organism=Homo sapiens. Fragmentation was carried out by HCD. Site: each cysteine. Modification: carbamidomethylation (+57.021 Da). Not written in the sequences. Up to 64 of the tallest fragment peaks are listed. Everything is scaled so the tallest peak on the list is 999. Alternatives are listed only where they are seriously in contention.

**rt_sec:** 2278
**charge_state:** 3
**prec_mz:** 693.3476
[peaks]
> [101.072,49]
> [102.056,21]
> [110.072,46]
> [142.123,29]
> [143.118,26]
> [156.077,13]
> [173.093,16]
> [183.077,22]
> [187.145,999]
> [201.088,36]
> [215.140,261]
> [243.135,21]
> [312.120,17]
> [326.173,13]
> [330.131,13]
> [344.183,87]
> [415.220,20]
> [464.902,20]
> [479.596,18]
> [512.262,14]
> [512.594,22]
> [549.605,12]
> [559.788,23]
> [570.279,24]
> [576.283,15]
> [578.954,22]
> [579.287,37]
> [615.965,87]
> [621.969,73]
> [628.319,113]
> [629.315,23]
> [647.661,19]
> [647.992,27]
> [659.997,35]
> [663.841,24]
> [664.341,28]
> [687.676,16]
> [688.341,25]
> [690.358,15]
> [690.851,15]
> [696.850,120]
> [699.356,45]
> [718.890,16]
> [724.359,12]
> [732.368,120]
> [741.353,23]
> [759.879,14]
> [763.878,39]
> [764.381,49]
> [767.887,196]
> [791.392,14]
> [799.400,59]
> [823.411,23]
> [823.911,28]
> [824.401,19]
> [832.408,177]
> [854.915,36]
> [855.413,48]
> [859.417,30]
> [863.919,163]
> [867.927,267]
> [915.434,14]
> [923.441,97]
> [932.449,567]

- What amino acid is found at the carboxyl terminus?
  Histidine, H.

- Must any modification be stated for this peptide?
  No modification to report.

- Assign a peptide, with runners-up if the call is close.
  TIEAEAAHGTVTRHYREH
Confidence: 99%
Lower-ranked matches: none

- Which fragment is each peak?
  immonium E 102.056 | immonium H 110.072 | y(1) 156.077 | internal-EA-CO 173.093 | internal-EA-H2O 183.077 | a(2) 187.145 | internal-EA 201.088 | b(2) 215.140 | internal-IE 243.135 | internal-EAE-H2O 312.120 | b(3)-H2O 326.173 | internal-EAE 330.131 | b(3) 344.183 | b(4) 415.220 | y(15)+++ 578.954 | y(15)+++ M+1 579.287 | y(16)+++ 621.969 | y(10)++ 628.319 | parent-NH3+++ 687.676 | y(11)-NH3++ 688.341 | y(11)++ 696.850 | y(12)++ 732.368 | y(13)++ 767.887 | y(14)++ 832.408 | y(15)-NH3++ 859.417 | y(15)++ 867.927 | y(16)-H2O++ 923.441 | y(16)++ 932.449